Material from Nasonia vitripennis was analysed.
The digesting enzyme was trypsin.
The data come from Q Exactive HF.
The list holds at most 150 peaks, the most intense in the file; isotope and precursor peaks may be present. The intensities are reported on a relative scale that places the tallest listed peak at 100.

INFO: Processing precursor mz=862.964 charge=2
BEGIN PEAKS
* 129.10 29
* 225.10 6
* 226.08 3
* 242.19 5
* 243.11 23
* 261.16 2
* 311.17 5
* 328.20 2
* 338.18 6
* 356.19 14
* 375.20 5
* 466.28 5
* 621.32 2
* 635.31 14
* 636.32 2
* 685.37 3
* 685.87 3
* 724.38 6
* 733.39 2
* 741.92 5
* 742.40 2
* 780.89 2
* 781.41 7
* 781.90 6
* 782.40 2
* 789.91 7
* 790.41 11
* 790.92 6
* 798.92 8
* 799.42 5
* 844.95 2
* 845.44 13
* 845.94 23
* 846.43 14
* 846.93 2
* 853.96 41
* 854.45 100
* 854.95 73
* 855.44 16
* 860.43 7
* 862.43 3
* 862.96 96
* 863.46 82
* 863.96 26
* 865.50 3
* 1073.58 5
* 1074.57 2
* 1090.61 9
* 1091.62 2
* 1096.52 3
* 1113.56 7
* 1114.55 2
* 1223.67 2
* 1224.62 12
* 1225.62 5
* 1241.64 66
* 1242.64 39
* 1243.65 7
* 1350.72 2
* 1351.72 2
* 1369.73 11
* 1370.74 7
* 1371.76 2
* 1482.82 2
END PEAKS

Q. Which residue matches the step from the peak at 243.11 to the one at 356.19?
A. The gap amounts to 113.08; the matching residue is leucine or isoleucine (L/I) at residue mass 113.08.

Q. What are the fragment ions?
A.
- y2, 261.16
- y3, 375.20
- y5, 635.31
- y7, 860.43
- y10, 1241.64
- y10++, 621.32
- y11, 1369.73
- y11++, 685.37
- y12, 1482.82
- y12++, 741.92
- b2, 243.11
- b3, 356.19
- b7, 865.50
- b9, 1090.61
- b11, 1350.72
- b13++, 789.91
- y1-H2O, 129.10
- y10-NH3, 1224.62
- y12-NH3++, 733.39
- y13-NH3++, 790.41
- b2-H2O, 225.10
- b2-NH3, 226.08
- b3-H2O, 338.18
- b4-H2O, 466.28
- b9-NH3, 1073.58
- b12-NH3++, 724.38
- a3, 328.20
- precursor-H2O++, 853.96
- precursor-NH3++, 854.45
- precursor++, 862.96
- internal-IK, 242.19
- y5 13C, 636.32
- y11++ 13C, 685.87
- y13-NH3++ 13C, 790.92
- precursor-NH3++ 13C, 854.95
- precursor++ 13C, 863.46
- precursor++ 13C2, 863.96
- b9 13C, 1091.62
- y10-NH3 13C, 1225.62
- y10 13C, 1242.64
- y10 13C2, 1243.65
- b11 13C, 1351.72
- y11 13C, 1370.74

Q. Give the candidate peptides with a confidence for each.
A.
1. QNIKPQRPQPYNNK | very strong